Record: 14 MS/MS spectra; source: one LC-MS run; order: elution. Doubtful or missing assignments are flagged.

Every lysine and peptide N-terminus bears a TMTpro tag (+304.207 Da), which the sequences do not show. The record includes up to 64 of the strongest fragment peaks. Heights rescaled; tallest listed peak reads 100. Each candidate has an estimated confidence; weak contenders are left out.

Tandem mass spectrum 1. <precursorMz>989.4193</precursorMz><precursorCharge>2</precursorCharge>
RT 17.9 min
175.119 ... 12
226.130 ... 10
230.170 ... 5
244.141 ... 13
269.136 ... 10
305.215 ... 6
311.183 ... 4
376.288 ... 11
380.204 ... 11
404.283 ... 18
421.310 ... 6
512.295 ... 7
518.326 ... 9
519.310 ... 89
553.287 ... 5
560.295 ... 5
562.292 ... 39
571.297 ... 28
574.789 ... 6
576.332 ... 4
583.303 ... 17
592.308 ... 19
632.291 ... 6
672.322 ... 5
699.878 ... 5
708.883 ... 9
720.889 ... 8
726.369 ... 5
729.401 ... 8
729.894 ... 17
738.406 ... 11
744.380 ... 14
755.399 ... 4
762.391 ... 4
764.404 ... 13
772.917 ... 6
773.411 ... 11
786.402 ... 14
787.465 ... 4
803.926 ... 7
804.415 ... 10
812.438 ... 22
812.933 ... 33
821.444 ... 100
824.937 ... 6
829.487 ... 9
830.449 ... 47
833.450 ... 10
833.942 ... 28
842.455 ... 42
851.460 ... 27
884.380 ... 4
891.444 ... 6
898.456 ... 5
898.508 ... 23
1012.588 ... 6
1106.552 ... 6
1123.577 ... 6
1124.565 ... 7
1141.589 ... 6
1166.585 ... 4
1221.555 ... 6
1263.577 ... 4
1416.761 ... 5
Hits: {"VDGPRS[Phospho]PS[Phospho]YGRS[Phospho]R": "60%", "VDGPRS[Phospho]PSY[Phospho]GRS[Phospho]R": "30%", "VDGPRS[Phospho]PS[Phospho]Y[Phospho]GRSR": "5%"}
Localization is not certain.
Peaks accounted for (best match):
y1 175.119
b1 404.283
b2 519.310
b3 576.332
b5 829.487
y2-H3PO4 244.141
y7-H3PO4 884.380
b6-H3PO4 898.508
a1 376.288
GPR internal 311.183
whole tag 305.215

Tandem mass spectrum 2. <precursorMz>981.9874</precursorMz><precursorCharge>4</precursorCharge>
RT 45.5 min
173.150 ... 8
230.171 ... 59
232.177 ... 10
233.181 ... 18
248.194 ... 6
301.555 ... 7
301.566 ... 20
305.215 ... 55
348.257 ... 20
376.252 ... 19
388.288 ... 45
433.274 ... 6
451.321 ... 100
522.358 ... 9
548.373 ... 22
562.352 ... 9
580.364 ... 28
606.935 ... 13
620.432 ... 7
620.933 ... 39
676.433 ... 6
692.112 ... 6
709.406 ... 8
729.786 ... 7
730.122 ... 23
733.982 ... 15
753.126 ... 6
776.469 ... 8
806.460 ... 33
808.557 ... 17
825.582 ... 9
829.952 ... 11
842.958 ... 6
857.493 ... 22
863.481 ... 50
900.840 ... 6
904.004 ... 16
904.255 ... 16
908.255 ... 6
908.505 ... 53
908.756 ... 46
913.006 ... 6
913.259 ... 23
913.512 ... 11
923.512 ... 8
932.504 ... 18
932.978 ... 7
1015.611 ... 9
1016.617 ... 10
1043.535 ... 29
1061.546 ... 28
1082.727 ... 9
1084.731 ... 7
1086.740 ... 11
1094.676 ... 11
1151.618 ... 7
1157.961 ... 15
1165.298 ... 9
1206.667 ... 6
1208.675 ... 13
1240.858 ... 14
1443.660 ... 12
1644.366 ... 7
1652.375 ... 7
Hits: {"AKKPESSKDS[Phospho]S[Phospho]EDES[Phospho]GPEEK": "60%", "AKKPESS[Phospho]KDS[Phospho]SEDES[Phospho]GPEEK": "10%", "AKKPESS[Phospho]KDSS[Phospho]EDES[Phospho]GPEEK": "10%", "AKKPES[Phospho]SKDS[Phospho]SEDES[Phospho]GPEEK": "5%"}
Localization is not certain.
Peaks accounted for (best match):
y1 451.321
y2 580.364
y3 709.406
y4 806.460
y5 863.481
b1 376.252
b2 808.557
b3 1240.858
b3^2 620.933
b5^2 733.982
b9^2 1094.676
b9^3 730.122
y2-H2O 562.352
y6-H3PO4 932.504
y7-H3PO4 1061.546
a1 348.257
whole tag 305.215

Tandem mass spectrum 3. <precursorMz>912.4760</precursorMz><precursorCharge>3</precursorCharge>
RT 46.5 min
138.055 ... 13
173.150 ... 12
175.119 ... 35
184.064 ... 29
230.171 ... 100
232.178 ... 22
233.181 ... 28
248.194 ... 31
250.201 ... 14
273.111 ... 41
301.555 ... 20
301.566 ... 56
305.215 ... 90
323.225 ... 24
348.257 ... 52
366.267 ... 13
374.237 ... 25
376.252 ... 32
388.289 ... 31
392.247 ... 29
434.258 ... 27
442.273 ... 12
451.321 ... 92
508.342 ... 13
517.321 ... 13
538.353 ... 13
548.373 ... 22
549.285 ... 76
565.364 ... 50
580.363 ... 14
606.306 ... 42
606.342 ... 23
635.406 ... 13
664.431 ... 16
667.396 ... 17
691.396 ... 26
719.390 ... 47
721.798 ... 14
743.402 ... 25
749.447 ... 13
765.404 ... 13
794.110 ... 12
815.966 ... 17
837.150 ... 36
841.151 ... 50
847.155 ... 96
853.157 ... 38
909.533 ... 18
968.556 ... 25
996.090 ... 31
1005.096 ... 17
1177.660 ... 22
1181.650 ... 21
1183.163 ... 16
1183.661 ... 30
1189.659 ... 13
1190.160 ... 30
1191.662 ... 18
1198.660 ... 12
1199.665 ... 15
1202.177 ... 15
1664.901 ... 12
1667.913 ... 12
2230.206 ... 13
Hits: {"EDGIPS[Phospho]RKSS[Phospho]SSAVGGK with an M+1 precursor": "50%", "EDGIPS[Phospho]RKS[Phospho]SSSAVGGK with an M+1 precursor": "30%", "EDGIPSRKS[Phospho]S[Phospho]SSAVGGK with an M+1 precursor": "10%"}
Localization is not certain.
Peaks accounted for (best match):
y1 451.321
y2 508.342
y3 565.364
y4 664.431
y7 909.533
b1 434.258
b2 549.285
b3 606.306
b4 719.390
y10-H3PO4^2 749.447
a4 691.396
whole tag 305.215

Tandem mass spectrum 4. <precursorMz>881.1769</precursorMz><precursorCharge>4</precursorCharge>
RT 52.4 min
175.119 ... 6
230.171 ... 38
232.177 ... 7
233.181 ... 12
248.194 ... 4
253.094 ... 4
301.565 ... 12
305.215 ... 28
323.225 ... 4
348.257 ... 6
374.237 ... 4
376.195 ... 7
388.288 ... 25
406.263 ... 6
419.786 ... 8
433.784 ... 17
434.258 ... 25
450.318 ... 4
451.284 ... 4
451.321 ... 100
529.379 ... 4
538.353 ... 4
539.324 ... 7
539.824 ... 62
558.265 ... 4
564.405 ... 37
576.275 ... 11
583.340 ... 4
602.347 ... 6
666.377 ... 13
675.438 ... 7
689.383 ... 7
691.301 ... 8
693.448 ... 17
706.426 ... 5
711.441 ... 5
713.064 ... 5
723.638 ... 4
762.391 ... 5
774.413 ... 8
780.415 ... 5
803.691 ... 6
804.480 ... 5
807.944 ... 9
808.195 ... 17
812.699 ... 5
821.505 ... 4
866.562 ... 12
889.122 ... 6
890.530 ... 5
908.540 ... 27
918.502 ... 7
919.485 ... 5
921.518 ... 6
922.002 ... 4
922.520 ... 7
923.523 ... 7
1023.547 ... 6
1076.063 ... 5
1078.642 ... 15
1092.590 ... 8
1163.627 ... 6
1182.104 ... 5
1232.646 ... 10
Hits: {"EKPNS[Phospho]GGTKSDS[Phospho]AS[Phospho]DSQEIK": "20%", "EKPNS[Phospho]GGTKS[Phospho]DSAS[Phospho]DSQEIK": "20%", "EKPNS[Phospho]GGT[Phospho]KSDSAS[Phospho]DSQEIK": "10%", "EKPNSGGTKS[Phospho]DS[Phospho]AS[Phospho]DSQEIK": "10%"}
Localization is not certain.
Peaks accounted for (best match):
y1 451.321
y2 564.405
y3 693.448
y4 821.505
y5 908.540
b1 434.258
b2 866.562
b2^2 433.784
y3-H2O 675.438
y4-NH3 804.480
y5-H2O 890.530
y7-H3PO4 1092.590
y8-H3PO4 1163.627
a1 406.263
whole tag 305.215

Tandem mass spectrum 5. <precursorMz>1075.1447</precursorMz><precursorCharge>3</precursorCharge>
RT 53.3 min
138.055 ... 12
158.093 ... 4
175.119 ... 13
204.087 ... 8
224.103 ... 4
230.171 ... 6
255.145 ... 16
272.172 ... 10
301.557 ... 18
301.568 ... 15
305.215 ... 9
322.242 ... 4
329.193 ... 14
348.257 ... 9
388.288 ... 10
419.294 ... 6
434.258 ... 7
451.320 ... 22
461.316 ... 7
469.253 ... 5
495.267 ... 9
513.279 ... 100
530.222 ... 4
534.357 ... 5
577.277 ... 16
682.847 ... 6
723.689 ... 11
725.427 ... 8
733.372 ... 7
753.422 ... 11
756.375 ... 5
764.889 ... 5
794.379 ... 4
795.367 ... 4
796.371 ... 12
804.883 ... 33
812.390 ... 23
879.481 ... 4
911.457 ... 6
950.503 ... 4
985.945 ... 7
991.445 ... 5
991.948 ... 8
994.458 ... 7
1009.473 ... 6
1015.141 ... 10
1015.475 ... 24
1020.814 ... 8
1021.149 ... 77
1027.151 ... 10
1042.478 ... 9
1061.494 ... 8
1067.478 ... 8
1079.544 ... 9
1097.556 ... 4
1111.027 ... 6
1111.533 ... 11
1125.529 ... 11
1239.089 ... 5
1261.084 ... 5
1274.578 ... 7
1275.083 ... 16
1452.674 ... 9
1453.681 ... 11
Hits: {"RYEQS[Phospho]EEREDYSQYVPSDGTM[Oxidation]PR with an M+1 precursor": "70%", "RYEQSEEREDYSQYVPS[Phospho]DGTM[Oxidation]PR with an M+1 precursor": "10%", "RYEQSEEREDYS[Phospho]QYVPSDGTM[Oxidation]PR with an M+1 precursor": "5%"}
Localization is not certain.
Peaks accounted for (best match):
y1 175.119
y2 272.172
y5 577.277
b1 461.316
b3 753.422
y1-NH3 158.093
y2-NH3 255.145
y5-CH4SO 513.279
y8-CH4SO 812.390
y9-CH4SO 911.457
y13-CH4SO 1452.674
b5-H3PO4 950.503
b6-H3PO4 1079.544
b8-H3PO4^2 682.847
b10-H3PO4^2 804.883
b18-H3PO4^2 1274.578
a3 725.427
ERED internal 530.222
whole tag 305.215
b18-H3PO4^2 M+1 1275.083
y13-CH4SO M+1 1453.681

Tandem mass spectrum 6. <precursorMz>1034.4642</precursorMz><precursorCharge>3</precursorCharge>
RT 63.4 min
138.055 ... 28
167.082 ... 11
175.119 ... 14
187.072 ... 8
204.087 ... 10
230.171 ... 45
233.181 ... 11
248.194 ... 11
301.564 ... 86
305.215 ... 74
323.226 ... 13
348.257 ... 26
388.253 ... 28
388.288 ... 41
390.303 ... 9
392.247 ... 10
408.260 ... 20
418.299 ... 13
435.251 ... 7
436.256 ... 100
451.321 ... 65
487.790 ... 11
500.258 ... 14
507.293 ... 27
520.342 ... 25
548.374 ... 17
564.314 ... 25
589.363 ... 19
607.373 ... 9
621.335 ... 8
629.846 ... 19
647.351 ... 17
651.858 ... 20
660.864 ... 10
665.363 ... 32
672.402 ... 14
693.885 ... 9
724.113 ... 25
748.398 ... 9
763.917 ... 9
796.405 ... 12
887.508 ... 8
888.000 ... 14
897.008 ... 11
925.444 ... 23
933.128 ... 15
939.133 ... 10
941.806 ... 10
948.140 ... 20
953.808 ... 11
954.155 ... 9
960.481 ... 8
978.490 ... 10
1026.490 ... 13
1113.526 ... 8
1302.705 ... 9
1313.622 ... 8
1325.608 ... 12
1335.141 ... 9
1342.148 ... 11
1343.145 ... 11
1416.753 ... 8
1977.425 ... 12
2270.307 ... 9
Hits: {"MAGTMETSEM[Oxidation]VNGAAEQRT[Phospho]SS[Phospho]K with an M+1 precursor": "65%", "MAGTMETS[Phospho]EM[Oxidation]VNGAAEQRTSS[Phospho]K with an M+1 precursor": "20%", "MAGTMETSEM[Oxidation]VNGAAEQRTS[Phospho]S[Phospho]K with an M+1 precursor": "5%"}
Localization is not certain.
Peaks accounted for (best match):
y1 451.321
b1 436.256
b2 507.293
b3 564.314
b4 665.363
b5 796.405
b6 925.444
b7 1026.490
b8 1113.526
y2-H3PO4 520.342
y3-H3PO4 607.373
b4-H2O 647.351
b10-CH4SO 1325.608
a1 408.260
whole tag 305.215

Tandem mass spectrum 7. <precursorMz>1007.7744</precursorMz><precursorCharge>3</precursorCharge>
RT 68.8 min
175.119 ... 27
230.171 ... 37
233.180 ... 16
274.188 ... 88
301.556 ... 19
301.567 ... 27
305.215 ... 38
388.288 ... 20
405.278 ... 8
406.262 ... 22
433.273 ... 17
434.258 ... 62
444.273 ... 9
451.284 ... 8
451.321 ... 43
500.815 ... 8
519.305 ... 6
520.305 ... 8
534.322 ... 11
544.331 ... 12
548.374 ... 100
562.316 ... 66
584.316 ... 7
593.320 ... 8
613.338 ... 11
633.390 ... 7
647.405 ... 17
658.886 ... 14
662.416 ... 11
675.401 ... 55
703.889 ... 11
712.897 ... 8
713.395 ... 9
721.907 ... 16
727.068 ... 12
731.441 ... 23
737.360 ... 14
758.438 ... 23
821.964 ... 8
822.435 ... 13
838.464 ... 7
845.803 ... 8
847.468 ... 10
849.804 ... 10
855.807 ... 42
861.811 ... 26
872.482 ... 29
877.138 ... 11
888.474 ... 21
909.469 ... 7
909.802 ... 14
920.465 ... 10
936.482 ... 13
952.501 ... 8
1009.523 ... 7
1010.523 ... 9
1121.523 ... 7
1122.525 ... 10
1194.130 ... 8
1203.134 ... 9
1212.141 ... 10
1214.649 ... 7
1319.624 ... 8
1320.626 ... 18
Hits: {"EQLM[Oxidation]NS[Phospho]S[Phospho]LGS[Phospho]GTASLRS[Phospho]NPK": "75%"}
Peaks accounted for:
y1 451.321
y2 548.374
y3 662.416
y7^2 593.320
b1 434.258
b2 562.316
b3 675.401
b4 822.435
b5 936.482
y4-H3PO4 731.441
y5-H3PO4^2 444.273
y6-H3PO4^2 500.815
y7-H3PO4^2 544.331
y7-H2O^2 584.316
y10-H3PO4^2 658.886
b4-CH4SO 758.438
b5-CH4SO 872.482
a1 406.262
a2 534.322
a3 647.405
whole tag 305.215

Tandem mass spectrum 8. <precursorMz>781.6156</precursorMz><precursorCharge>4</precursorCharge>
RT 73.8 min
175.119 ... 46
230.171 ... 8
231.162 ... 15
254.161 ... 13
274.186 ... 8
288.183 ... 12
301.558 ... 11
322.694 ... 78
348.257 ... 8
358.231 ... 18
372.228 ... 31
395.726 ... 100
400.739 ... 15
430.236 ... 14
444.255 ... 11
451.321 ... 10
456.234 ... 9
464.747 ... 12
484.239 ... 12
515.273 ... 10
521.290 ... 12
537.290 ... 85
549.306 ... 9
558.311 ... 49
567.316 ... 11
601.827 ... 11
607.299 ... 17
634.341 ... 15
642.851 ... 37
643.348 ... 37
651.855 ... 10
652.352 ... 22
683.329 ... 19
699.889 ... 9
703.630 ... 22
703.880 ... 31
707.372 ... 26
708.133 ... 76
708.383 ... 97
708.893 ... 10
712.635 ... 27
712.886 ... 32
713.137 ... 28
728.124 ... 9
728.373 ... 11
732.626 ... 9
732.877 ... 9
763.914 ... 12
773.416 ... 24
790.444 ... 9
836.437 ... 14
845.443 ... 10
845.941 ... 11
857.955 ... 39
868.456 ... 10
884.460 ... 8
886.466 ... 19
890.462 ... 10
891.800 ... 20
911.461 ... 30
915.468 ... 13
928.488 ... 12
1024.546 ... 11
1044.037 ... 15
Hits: {"RNS[Phospho]VGSLDSTIEGSVIS[Phospho]S[Phospho]PRPHQR": "60%", "RNS[Phospho]VGSLDST[Phospho]IEGSVISS[Phospho]PRPHQR": "15%", "RNS[Phospho]VGSLDSTIEGS[Phospho]VISS[Phospho]PRPHQR": "10%", "RNS[Phospho]VGSLDS[Phospho]TIEGSVISS[Phospho]PRPHQR": "10%"}
Localization is not certain.
Peaks accounted for (best match):
y1 175.119
y4 537.290
y6 790.444
y6^2 395.726
b1^2 231.162
b2^2 288.183
b8^2 607.299
y6-NH3 773.416
y7-H3PO4^2 430.236
b3-H3PO4^2 322.694
b4-H3PO4^2 372.228
b5-H3PO4^2 400.739
b6-H3PO4^2 444.255
b6-H2O^2 484.239
b8-H3PO4^2 558.311
b9-H3PO4^2 601.827
b10-H3PO4^2 652.352
b11-H3PO4^2 708.893
b14-H3PO4^2 845.443
b14-H3PO4^2 M+1 845.941

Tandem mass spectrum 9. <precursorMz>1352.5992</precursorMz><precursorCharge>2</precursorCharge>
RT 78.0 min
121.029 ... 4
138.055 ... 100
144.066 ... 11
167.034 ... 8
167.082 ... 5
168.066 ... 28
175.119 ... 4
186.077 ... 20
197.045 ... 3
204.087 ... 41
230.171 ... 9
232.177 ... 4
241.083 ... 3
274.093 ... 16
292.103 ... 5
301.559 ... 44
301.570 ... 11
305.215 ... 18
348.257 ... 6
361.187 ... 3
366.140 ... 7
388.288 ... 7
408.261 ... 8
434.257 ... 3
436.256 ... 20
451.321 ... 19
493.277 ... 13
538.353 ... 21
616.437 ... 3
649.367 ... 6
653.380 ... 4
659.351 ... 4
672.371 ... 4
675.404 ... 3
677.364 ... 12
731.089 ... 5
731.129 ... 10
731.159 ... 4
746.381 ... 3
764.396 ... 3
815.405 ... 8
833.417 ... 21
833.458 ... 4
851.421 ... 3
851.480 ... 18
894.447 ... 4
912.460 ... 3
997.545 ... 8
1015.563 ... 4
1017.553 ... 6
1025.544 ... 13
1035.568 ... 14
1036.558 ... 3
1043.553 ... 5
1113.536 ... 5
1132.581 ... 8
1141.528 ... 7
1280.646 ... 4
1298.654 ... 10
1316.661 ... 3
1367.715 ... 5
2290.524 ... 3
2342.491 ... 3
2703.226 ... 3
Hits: {"MGPSSS[Phospho]PIPS[Phospho]PS[Phospho]PSPTDSK": "80%", "MGPSSS[Phospho]PIPSPS[Phospho]PS[Phospho]PTDSK": "5%"}
Localization is not certain.
Peaks accounted for (best match):
y1 451.321
y2 538.353
y3 653.380
y5 851.480
y7 1035.568
b1 436.256
b2 493.277
b4 677.364
b5 764.396
b8 1141.528
y7-H2O 1017.553
b4-H2O 659.351
b5-H2O 746.381
b6-H3PO4 833.417
b8-H3PO4 1043.553
a1 408.261
a4 649.367
a8 1113.536
whole tag 305.215

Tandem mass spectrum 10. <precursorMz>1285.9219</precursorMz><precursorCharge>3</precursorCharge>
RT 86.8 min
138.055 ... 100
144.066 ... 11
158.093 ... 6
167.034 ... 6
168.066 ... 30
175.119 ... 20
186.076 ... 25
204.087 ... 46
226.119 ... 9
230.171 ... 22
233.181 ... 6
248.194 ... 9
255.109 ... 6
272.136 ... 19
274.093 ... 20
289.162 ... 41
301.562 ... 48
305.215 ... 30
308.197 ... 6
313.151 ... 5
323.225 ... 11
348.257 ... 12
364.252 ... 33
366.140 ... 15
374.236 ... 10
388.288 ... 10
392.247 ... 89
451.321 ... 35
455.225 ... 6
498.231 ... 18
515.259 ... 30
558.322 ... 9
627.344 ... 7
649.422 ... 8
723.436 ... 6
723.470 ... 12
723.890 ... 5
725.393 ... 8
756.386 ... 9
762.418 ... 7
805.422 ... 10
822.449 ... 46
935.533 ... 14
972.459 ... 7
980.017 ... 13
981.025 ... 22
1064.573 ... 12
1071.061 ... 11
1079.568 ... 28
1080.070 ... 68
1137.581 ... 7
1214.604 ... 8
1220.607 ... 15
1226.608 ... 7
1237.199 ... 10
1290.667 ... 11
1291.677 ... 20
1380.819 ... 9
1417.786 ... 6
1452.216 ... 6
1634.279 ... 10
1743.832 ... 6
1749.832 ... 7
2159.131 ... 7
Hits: {"SPS[Phospho]SES[Phospho]EAENVDAQPQSTVRPEEIPPIPENR with an M+2 precursor": "30%", "SPS[Phospho]S[Phospho]ESEAENVDAQPQSTVRPEEIPPIPENR with an M+2 precursor": "25%", "SPS[Phospho]SES[Phospho]EAEN[Deamidated]VDAQPQSTVRPEEIPPIPENR with an M+1 precursor": "10%", "SPSS[Phospho]ES[Phospho]EAENVDAQPQSTVRPEEIPPIPENR with an M+2 precursor": "10%"}
Peaks accounted for (best match):
y1 175.119
y2 289.162
y4 515.259
y6 725.393
y7 822.449
y8 935.533
y9 1064.573
y11 1290.667
y12^2 723.890
y17^2 980.017
y19^2 1079.568
b1 392.247
y1-NH3 158.093
y2-NH3 272.136
y4-NH3 498.231
y7-NH3 805.422
y19-NH3^2 1071.061
b3-H3PO4 558.322
a1 364.252
IPP internal 308.197
PQS internal 313.151
whole tag 305.215
y19^2 M+1 1080.070
y11 M+1 1291.677

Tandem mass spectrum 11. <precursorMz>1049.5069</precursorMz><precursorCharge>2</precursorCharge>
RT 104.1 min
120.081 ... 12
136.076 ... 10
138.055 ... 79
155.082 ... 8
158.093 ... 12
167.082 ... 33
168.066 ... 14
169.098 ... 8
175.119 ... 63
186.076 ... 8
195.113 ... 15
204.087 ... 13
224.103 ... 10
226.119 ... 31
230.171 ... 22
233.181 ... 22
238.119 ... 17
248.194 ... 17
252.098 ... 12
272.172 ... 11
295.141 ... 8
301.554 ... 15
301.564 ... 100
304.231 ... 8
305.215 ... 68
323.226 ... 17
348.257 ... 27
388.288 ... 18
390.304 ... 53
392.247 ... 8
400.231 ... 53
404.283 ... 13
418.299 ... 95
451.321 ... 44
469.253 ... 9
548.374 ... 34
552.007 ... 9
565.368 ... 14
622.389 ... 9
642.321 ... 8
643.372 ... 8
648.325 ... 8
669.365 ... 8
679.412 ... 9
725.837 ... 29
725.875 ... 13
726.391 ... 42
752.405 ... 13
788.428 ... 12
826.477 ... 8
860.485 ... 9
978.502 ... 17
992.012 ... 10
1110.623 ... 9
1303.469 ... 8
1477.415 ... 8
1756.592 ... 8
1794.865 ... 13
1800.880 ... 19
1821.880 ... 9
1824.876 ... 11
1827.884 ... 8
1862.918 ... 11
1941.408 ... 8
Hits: {"LFGGFNS[Phospho]SDTVTSPQR with an M+1 precursor": "45%", "LFGGFNSSDTVTS[Phospho]PQR with an M+1 precursor": "25%", "LFGGFNSS[Phospho]DTVTSPQR with an M+1 precursor": "20%"}
Localization is not certain.
Peaks accounted for (best match):
y1 175.119
y3 400.231
y7 788.428
b1 418.299
b2 565.368
b3 622.389
b4 679.412
b5 826.477
y1-NH3 158.093
y4-H2O 469.253
y6-H2O 669.365
a1 390.304
immonium F 120.081
whole tag 305.215

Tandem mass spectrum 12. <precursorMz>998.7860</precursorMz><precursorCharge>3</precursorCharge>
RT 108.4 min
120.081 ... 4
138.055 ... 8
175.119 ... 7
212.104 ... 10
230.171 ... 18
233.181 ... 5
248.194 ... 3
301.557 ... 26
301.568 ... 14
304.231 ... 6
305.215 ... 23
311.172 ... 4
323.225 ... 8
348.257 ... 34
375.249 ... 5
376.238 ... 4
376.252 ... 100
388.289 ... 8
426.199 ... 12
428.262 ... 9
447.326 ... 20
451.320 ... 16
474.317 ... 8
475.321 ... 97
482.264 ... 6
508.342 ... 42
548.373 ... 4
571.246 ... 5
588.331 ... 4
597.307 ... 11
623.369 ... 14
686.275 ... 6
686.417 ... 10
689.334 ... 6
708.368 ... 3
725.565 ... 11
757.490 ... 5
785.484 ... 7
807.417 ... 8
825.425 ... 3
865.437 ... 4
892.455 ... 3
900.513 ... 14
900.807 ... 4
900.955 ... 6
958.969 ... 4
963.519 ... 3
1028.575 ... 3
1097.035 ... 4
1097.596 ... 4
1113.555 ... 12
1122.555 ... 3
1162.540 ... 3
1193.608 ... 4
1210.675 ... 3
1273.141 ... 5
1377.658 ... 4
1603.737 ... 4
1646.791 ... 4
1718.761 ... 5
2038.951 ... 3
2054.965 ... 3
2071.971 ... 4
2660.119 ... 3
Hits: {"AVPNVDAGS[Phospho]IIS[Phospho]DTERS[Phospho]DDGK": "90%", "AVPNVDAGS[Phospho]IIS[Phospho]DT[Phospho]ERSDDGK": "5%"}
Localization is not certain.
Modifications: phosphorylation on S9, phosphorylation on S12 and phosphorylation on S17
Peaks accounted for (best match):
y1 451.320
y2 508.342
y3 623.369
b1 376.252
b2 475.321
b4 686.417
b5 785.484
b6 900.513
b8 1028.575
y5-H3PO4 807.417
y6-H3PO4 963.519
y6-H3PO4^2 482.264
y8-H3PO4 1193.608
y8-H3PO4^2 597.307
b9-H3PO4 1097.596
b10-H3PO4 1210.675
a1 348.257
a2 447.326
a5 757.490
PN internal 212.104
VPN internal 311.172
PNVD internal 426.199
whole tag 305.215

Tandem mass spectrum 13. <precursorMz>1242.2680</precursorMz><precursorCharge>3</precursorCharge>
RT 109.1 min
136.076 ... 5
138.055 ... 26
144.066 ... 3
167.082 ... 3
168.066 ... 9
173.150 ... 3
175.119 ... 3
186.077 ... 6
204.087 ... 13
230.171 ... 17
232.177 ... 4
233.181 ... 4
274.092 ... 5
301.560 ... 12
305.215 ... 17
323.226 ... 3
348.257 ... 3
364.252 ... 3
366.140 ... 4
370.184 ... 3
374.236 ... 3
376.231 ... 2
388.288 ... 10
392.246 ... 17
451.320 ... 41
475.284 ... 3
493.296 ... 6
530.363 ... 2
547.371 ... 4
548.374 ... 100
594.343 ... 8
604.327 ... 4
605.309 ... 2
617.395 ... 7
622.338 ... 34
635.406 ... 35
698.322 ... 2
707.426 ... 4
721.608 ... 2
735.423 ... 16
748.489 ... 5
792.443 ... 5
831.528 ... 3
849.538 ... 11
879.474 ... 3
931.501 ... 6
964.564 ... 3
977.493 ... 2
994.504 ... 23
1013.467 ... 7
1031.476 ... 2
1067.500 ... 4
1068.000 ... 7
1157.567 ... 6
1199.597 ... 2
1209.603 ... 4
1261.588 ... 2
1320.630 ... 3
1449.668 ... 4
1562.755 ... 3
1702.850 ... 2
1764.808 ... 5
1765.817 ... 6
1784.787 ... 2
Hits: {"STELGSDYYELSDSRGS[Phospho]AQESLDTISPK with an M+1 precursor": "55%", "STELGSDYYELSDS[Phospho]RGSAQESLDTISPK with an M+1 precursor": "30%", "STELGSDYYELSDSRGSAQES[Phospho]LDTISPK with an M+1 precursor": "10%"}
Localization is not certain.
Peaks accounted for (best match):
y1 451.320
y2 548.374
y3 635.406
y4 748.489
y5 849.538
y6 964.564
b1 392.246
b2 493.296
b3 622.338
b4 735.423
b5 792.443
b6 879.474
b7 994.504
b8 1157.567
b9 1320.630
b10 1449.668
b11 1562.755
b13 1764.808
y2-H2O 530.363
y3-H2O 617.395
y5-H2O 831.528
y15-H3PO4^2 931.501
b2-H2O 475.284
b3-H2O 604.327
b17-H3PO4^2 1067.500
a1 364.252
a3 594.343
a4 707.426
immonium Y 136.076
whole tag 305.215
b17-H3PO4^2 M+1 1068.000
b13 M+1 1765.817

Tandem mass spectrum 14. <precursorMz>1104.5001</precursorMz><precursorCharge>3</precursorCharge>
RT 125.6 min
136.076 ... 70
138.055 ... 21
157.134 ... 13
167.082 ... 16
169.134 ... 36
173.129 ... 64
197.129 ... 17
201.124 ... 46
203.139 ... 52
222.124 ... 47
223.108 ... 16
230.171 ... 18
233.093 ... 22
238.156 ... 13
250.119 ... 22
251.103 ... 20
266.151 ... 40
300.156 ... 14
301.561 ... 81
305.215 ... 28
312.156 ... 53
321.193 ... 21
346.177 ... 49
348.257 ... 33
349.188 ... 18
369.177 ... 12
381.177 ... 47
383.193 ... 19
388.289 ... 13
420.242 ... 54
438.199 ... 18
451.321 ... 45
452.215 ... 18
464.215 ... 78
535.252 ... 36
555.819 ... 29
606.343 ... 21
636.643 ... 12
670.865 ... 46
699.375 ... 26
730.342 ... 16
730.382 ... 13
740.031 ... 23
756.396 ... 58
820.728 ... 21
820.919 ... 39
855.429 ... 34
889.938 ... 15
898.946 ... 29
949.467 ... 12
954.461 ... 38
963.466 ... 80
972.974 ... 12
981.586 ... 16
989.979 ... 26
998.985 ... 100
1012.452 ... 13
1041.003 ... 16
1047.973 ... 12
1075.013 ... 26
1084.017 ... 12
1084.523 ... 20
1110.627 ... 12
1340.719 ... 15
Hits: {"DKEETEGNES[Phospho]SEATS[Phospho]PVNAIYSLA with an M+2 precursor": "50%", "DKEETEGNESS[Phospho]EAT[Phospho]SPVN[Deamidated]AIYSLA with an M+1 precursor": "10%", "DKEETEGNES[Phospho]SEAT[Phospho]SPVNAIYSLA with an M+2 precursor": "5%", "DKEETEGNESS[Phospho]EATS[Phospho]PVNAIYSLA with an M+2 precursor": "5%"}
Peaks accounted for (best match):
y2 203.139
b1 420.242
b3 981.586
b4 1110.627
b4^2 555.819
b5^2 606.343
b6 1340.719
b6^2 670.865
b7^2 699.375
b8^2 756.396
b9^2 820.919
b12^2 1012.452
b13^2 1047.973
b10-H3PO4^2 855.429
b11-H3PO4^2 898.946
b12-H3PO4^2 963.466
b13-H3PO4^2 998.985
immonium Y 136.076
whole tag 305.215

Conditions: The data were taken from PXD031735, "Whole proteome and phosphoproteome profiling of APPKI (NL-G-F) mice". Organism(s): Mus musculus. Conditions of this sample: material: brain. Enzyme used for proteolysis: trypsin. Instrument used: Q Exactive HF. Fragmentation used: HCD.